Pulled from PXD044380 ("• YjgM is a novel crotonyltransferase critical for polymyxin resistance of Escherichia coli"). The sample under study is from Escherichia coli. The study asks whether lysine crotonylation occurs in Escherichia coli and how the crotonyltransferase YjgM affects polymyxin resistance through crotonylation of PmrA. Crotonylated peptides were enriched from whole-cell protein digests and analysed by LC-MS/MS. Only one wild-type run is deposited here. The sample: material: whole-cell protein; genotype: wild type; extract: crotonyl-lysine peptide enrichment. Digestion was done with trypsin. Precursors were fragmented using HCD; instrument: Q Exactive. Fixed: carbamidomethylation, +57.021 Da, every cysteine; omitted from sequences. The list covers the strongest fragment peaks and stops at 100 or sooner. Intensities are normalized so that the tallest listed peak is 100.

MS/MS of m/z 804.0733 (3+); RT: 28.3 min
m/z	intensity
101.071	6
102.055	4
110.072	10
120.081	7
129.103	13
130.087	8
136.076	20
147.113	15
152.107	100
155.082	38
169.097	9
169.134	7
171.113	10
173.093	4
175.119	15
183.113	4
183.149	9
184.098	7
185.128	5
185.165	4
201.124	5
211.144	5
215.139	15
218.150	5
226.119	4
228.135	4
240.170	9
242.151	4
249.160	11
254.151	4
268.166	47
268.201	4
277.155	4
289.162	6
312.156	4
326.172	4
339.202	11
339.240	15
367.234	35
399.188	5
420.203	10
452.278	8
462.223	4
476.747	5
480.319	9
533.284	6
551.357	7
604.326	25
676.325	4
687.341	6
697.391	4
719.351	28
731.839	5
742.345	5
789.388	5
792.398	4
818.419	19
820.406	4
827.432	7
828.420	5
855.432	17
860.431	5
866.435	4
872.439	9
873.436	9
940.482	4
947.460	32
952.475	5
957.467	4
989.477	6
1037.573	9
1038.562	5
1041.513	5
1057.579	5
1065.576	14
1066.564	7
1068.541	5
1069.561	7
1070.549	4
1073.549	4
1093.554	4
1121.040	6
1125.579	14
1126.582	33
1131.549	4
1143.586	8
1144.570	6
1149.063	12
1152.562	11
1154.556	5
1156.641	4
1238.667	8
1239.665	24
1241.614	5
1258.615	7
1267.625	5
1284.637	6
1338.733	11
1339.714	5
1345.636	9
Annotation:
  102.055 imm(E)
  171.113 b2
  175.119 y1
  228.135 b3
  289.162 y2
  399.188 internal SDK[+68.0262]
  420.203 y3
  476.747 b10++
  533.284 y4
  604.326 y5
  687.341 b7
  719.351 y6
  818.419 y7
  827.432 a9
  855.432 b9
  940.482 y16++
  947.460 y8
  952.475 b10
  989.477 y17-NH3++
  1037.573 a11
  1041.513 y18++
  1065.576 b11
  1125.579 y9-H2O
  1143.586 y9
  1149.063 y21++
  1258.615 y10
  1267.625 b13
  1345.636 y11
Proposed sequence: IGGTSDRPAPISDK[+68.0262]EVDAIMNR, high
Elemental formula: C101H168N30O36S; Monoisotopic mass: 2409.1958 Da; Matched intensity: 29%; Bond coverage: 19 of 21; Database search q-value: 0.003; Protein's organism: Escherichia coli; Termini: one end was not made by the enzyme; Residues the ladder does not order: S5-D6, P8-A9